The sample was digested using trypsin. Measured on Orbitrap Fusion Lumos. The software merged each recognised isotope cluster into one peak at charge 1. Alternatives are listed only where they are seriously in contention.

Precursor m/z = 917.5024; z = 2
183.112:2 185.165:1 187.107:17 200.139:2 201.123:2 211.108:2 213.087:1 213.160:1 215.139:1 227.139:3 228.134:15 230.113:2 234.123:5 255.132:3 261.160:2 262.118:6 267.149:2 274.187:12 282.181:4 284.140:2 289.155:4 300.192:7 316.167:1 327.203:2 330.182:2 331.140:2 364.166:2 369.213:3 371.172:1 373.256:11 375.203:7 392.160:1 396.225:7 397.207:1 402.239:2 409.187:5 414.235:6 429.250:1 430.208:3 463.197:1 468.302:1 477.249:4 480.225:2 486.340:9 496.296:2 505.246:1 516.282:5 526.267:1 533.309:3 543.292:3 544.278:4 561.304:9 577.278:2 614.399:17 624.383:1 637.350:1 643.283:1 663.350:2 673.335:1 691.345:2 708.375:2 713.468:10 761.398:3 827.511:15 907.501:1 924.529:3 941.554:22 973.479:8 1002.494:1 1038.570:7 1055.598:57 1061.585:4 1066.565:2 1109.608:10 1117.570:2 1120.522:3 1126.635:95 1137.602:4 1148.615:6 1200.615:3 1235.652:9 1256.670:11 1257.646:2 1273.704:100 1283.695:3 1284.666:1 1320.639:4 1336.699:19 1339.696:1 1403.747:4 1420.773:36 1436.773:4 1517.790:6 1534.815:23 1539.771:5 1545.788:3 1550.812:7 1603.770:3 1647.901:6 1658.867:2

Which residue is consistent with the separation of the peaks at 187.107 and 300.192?
They sit 113.085 apart, and that matches leucine or isoleucine (L/I) (residue mass 113.084).

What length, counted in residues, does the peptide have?
Peptide length = 16 residues.

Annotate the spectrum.
- 274.187: y2+ +VR
- 373.256: y3+ +V
- 486.340: y4+ +L
- 614.399: y5+ +Q
- 713.468: y6+ +V
- 827.511: y7+ +N
- 941.554: y8+ +N
- 1055.598: y9+ +N
- 1126.635: y10+ +A
- 1273.704: y11+ +F
- 637.350: y11++
- 1420.773: y12+ +F
- 1534.815: y13+ +N
- 1647.901: y14+ +L
- 187.107: b2+ +SV
- 300.192: b3+ +L
- 414.235: b4+ +N
- 561.304: b5+ +F
- 708.375: b6+ +F
- 924.529: y8-NH3+
- 1038.570: y9-NH3+
- 1109.608: y10-NH3+
- 1256.670: y11-NH3+
- 1403.747: y12-NH3+
- 1517.790: y13-NH3+
- 282.181: b3-H2O+
- 396.225: b4-H2O+
- 397.207: b4-NH3+
- 543.292: b5-H2O+
- 544.278: b5-NH3+
- 691.345: b6-NH3+
- 761.398: b7-H2O+
- 533.309: a5+
- 185.165: int. VL-CO
- 200.139: int. LN-CO
- 213.160: int. VL
- 228.134: int. LN
- 234.123: int. NF-CO
- 262.118: int. NF
- 327.203: int. VLN
- 375.203: int. LNF
- 409.187: int. NFF
- 480.225: int. NFFA

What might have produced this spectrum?
SVLNFFANNNVQLVVR
How sure: 99%

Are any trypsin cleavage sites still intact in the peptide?
Zero.

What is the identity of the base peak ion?
Identity of m/z 1273.704: y11+ - the last 11 residues (FANNNVQLVVR), charge 1+.

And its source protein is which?
Tyrosine-protein phosphatase CDC14 (CDC14, Q00684), residues 213 to 228.

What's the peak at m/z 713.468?
What appears at m/z 713.468 is y6+, namely the last 6 residues (VQLVVR), charge 1+.